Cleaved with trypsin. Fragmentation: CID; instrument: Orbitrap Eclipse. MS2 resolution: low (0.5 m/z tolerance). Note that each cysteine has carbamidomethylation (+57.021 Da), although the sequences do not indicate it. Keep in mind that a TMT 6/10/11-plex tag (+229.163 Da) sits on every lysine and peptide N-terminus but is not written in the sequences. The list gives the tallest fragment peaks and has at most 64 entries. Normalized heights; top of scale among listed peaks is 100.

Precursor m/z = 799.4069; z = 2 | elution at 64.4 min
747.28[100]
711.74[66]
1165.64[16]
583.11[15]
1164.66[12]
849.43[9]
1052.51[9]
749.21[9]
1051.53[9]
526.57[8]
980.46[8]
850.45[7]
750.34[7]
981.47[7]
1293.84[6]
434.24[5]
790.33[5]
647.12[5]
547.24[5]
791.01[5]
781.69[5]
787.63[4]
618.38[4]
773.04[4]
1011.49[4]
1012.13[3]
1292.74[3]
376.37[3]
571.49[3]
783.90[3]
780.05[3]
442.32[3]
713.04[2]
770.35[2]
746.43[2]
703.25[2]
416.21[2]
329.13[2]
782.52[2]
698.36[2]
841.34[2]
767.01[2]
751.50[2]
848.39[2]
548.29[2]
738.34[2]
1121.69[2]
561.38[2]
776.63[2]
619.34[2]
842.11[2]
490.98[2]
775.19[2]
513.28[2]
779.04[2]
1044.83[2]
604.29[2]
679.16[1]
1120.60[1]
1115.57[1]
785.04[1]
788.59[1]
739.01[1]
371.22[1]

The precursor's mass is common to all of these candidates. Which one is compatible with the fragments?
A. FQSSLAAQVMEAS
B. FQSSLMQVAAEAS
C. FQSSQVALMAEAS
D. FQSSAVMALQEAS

D
Matched b and y ions stand at 2 for A, 4 for B, 3 for C and 12 for D.

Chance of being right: 99%
Peak assignments:
y4 434.24
y5 547.24
y6 618.38
y7 749.21
b5 750.34
b6 849.43
b7 980.46
b8 1051.53
b9 1164.66
b10 1292.74
y4-H2O 416.21
prec-H2O++ 790.33
y5 isotope 548.29
y6 isotope 619.34
b5 isotope 751.50